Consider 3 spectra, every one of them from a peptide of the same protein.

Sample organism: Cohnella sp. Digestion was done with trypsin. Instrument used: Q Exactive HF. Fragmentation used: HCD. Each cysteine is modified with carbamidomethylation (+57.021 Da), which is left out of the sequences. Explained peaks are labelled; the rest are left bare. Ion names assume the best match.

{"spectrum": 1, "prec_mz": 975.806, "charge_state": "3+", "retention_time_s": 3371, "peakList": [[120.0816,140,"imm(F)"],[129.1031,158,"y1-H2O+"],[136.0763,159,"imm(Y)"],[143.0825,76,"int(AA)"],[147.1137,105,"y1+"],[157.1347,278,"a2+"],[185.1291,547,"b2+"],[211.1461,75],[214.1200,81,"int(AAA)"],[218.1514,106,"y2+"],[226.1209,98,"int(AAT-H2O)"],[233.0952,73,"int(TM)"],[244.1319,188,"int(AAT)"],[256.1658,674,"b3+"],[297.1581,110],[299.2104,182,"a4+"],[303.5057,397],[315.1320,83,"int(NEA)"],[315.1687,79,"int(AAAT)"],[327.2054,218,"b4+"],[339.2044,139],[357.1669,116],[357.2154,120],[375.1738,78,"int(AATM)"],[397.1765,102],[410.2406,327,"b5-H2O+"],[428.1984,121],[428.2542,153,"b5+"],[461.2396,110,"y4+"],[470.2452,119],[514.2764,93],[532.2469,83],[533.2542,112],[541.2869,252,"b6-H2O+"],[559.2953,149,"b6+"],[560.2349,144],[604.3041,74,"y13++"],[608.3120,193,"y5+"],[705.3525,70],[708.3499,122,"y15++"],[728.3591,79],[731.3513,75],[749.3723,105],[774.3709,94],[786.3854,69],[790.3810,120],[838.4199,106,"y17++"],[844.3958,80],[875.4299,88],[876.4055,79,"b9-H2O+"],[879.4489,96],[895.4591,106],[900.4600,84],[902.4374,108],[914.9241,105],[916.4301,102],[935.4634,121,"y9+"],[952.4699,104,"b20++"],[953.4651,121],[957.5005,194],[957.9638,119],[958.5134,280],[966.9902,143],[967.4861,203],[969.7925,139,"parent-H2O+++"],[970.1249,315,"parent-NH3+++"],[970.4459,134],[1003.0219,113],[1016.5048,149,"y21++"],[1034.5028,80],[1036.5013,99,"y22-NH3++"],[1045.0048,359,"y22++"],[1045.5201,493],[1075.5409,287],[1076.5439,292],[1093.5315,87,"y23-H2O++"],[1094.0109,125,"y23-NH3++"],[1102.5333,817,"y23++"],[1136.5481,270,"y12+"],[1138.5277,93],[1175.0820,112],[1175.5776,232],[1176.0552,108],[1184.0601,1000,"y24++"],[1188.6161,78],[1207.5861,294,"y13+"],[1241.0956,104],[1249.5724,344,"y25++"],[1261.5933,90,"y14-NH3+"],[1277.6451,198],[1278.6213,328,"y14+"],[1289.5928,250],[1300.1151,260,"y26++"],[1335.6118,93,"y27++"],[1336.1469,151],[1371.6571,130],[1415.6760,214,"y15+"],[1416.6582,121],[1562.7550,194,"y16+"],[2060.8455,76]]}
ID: LAAATMYDGGADIIFHAAGGSGNGVFNEAK (0.99)

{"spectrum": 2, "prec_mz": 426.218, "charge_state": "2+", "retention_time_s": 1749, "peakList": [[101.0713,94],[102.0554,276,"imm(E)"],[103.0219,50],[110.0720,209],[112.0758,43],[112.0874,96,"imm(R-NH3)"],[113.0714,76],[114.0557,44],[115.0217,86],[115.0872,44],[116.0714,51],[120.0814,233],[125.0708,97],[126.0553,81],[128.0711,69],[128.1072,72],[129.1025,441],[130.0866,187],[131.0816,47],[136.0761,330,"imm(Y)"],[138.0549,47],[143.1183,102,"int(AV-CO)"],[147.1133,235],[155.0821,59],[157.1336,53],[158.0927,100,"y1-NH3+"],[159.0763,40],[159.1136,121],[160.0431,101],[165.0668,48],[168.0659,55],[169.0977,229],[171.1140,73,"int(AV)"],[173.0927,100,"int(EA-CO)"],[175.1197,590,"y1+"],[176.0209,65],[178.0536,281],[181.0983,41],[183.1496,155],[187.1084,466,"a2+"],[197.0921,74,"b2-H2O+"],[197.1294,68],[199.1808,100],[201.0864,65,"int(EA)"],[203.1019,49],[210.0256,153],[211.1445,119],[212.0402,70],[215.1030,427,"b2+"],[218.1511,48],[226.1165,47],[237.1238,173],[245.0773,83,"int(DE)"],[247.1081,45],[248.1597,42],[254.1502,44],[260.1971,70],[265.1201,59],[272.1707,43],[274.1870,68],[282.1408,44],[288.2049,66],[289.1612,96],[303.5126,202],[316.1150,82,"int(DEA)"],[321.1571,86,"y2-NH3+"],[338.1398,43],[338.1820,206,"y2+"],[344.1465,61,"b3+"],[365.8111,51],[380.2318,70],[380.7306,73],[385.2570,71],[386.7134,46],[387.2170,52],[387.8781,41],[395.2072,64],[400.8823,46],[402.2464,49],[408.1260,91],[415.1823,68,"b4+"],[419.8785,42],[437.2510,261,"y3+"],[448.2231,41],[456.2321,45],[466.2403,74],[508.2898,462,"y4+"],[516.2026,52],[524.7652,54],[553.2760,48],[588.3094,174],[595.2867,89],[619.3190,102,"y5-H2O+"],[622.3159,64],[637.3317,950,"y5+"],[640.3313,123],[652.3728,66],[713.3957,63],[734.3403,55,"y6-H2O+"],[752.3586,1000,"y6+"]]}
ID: VDEAVYR (0.99)

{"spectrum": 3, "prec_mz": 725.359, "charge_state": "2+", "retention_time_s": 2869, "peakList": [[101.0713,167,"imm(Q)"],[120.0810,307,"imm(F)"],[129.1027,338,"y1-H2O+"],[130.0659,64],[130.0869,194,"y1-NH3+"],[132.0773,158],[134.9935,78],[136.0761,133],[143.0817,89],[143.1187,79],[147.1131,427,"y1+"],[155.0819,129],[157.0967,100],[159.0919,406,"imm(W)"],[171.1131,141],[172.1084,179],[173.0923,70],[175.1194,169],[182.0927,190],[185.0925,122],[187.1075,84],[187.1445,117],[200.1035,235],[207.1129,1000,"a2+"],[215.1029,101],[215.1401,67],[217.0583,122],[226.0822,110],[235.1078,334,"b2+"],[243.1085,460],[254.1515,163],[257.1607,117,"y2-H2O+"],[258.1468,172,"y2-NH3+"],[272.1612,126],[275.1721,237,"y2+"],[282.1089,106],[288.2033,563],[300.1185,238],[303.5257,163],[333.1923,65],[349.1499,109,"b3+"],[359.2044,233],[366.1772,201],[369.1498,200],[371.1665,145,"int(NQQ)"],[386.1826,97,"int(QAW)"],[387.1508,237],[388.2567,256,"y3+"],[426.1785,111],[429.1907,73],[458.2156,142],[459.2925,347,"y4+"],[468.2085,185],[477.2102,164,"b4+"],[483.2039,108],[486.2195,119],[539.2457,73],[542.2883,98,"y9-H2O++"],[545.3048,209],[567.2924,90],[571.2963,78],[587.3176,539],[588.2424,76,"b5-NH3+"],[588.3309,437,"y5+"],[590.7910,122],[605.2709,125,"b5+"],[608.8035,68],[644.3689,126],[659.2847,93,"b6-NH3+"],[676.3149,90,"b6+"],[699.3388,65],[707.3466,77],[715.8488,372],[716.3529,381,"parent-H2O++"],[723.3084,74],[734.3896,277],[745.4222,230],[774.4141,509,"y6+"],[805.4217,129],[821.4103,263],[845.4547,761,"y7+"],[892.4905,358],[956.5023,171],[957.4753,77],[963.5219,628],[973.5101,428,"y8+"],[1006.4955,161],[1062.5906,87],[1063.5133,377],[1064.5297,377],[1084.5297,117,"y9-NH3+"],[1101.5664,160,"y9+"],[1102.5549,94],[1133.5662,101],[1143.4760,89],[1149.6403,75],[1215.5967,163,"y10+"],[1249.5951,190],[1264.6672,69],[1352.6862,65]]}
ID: SFNQQAWEALQK (0.99)

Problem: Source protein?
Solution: BMP family ABC transporter substrate-binding protein (KB449_10020, A0ABT6TEX5, Cohnella hashimotonis).

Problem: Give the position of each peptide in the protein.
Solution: SFNQQAWEALQK (96-107), LAAATMYDGGADIIFHAAGGSGNGVFNEAK (253-282), VDEAVYR (317-323).

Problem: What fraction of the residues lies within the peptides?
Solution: That is 49 of 382 residues, so 13%.